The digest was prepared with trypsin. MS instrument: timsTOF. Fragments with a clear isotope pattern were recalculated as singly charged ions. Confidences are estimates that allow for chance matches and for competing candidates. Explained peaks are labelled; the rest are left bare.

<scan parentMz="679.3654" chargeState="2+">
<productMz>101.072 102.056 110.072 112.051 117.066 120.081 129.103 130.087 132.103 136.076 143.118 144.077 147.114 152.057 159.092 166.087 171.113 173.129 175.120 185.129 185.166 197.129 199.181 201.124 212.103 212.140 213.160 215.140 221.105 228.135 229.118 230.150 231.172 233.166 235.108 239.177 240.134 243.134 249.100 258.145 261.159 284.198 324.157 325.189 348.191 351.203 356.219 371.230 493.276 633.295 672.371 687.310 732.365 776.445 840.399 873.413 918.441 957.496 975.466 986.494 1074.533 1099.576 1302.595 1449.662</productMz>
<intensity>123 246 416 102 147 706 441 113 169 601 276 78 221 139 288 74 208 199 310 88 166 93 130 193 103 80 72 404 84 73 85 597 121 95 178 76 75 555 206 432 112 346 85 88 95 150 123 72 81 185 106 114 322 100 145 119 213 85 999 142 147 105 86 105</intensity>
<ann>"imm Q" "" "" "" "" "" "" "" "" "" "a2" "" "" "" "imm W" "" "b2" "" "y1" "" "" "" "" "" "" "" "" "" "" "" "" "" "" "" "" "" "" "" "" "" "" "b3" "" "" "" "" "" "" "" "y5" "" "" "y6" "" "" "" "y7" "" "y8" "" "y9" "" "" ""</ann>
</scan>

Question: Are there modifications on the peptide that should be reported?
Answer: No reportable modification.

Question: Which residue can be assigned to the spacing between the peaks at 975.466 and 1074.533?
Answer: The gap comes to 99.067. The residue that fits is valine (V), residue mass 99.068.

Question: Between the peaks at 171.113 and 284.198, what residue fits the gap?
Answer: Between the peaks lies a gap of 113.085, matching leucine or isoleucine (L/I), for which the residue mass is 113.084.

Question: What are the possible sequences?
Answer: LGLVGWVQNTDR, probability 0.99